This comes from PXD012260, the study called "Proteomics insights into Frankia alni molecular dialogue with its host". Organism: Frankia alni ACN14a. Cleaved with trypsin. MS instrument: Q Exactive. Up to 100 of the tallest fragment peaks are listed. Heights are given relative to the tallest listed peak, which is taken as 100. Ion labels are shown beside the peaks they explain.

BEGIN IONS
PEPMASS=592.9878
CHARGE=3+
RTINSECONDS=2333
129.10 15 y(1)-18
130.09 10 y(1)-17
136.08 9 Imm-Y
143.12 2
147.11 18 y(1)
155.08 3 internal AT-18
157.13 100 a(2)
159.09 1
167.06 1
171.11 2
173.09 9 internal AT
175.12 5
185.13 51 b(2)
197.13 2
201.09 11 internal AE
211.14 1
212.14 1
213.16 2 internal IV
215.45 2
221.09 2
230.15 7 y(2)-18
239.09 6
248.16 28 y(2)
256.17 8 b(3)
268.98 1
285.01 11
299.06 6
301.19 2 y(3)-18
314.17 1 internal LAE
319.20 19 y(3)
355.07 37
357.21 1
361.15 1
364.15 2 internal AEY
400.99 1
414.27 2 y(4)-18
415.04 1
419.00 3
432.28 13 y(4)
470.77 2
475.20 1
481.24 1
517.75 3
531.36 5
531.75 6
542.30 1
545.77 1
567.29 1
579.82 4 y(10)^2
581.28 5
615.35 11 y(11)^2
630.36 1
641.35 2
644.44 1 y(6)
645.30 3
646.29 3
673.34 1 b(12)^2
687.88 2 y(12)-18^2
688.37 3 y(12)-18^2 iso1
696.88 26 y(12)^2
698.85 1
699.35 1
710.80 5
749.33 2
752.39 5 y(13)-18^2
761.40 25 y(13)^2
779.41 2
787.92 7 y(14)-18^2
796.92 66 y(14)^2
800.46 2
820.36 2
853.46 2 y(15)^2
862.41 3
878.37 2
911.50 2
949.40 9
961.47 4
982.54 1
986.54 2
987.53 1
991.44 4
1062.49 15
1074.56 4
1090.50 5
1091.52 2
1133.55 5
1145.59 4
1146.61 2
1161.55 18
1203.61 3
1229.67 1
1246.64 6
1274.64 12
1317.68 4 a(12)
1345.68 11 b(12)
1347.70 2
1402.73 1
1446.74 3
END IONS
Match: ALAEYANRDEIVLATK
Match confidence: very high
Error: -0.1 ppm
Intensity explained: 65%
Backbone bonds with an ion: 11 of 15
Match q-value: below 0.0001
Protein match: Aldo/keto oxidoreductase, NAD(P)-dependent, related to aryl-alcohol dehydrogenases (FRAAL3972, Q0RIQ3)
Protein positions: 73-88
Observed mass: 1775.942 Da